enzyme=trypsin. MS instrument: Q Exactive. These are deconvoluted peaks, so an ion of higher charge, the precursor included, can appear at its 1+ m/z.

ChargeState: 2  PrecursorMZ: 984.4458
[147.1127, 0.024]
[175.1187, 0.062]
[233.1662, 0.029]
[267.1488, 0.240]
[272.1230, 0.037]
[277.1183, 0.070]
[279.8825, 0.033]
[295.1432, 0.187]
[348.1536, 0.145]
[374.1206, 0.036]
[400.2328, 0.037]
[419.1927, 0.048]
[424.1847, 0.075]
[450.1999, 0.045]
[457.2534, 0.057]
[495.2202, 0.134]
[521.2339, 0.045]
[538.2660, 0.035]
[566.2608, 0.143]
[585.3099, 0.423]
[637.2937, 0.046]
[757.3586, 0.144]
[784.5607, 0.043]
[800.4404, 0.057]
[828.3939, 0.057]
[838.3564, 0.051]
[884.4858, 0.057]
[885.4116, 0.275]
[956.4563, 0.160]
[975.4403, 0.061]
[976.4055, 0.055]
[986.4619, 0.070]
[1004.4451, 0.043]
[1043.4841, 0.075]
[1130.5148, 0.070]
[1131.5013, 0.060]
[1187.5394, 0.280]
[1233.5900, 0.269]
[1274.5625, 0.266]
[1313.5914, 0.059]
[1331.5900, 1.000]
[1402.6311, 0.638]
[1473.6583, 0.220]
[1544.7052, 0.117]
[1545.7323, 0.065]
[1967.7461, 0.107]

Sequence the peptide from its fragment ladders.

The precursor ion (m/z 984.4458, charge 2+) has a neutral mass of 1966.877 Da.

Stepping through the y ions from the C-terminus, beginning from water plus a proton (19.018):
y1 175.1187: +156.1009 = R
y3 400.2328: +225.1141 = perhaps P + Q (order unknown)
y4 457.2534: +57.0206 = G
y? 585.3099: +128.0565 = perhaps Q, or A + G (order unknown)
y? 757.3586: +172.0487 = perhaps D + G (order unknown)
y? 828.3939: +71.0353 = A
y? 885.4116: +57.0177 = G
y? 956.4563: +71.0447 = A
y? 1043.4841: +87.0278 = S
y? 1130.5148: +87.0307 = S
y? 1187.5394: +57.0246 = G
y? 1274.5625: +87.0231 = S
y? 1331.5900: +57.0275 = G
y? 1402.6311: +71.0411 = A
y? 1473.6583: +71.0272 = A
y? 1544.7052: +71.0469 = A
From the last y ion up to MH+: 423.18 = a gap, left open

b series, read from the N-terminus, starting from a proton (1.007):
b2 295.1432: +294.1359 = perhaps F + F
b3 424.1847: +129.0415 = E
b4 495.2202: +71.0355 = A
b5 566.2608: +71.0406 = A
b6 637.2937: +71.0329 = A

Combined: [294.1359 Da]EAAAGSGSSAGA[172.0487 Da][128.0565 Da]G[225.1141 Da]R. These steps give only the mass of each gap.

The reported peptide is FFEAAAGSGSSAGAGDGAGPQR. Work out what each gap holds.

294.1359 = FF (calculated 294.137)
172.0487 = GD (calculated 172.048)
128.0565 = GA (calculated 128.059)
225.1141 = PQ (calculated 225.111)
The whole peptide comes to 1966.877 Da, against 1966.877 measured.

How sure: 0.99
Fragment ions: 175.1187 is y1 | 267.1488 is a2 | 272.1230 is internal EAA | 277.1183 is internal FE | 295.1432 is b2 | 348.1536 is internal FEA | 400.2328 is y3 | 419.1927 is internal FEAA | 424.1847 is b3 | 457.2534 is y4 | 495.2202 is b4 | 538.2660 is a5 | 566.2608 is b5 | 585.3099 is y6 | 637.2937 is b6 | 757.3586 is y8 | 828.3939 is y9 | 885.4116 is y10 | 956.4563 is y11 | 975.4403 is precursor-H2O++ | 1043.4841 is y12 | 1130.5148 is y13 | 1187.5394 is y14 | 1274.5625 is y15 | 1313.5914 is y16-H2O | 1331.5900 is y16 | 1402.6311 is y17 | 1473.6583 is y18 | 1544.7052 is y19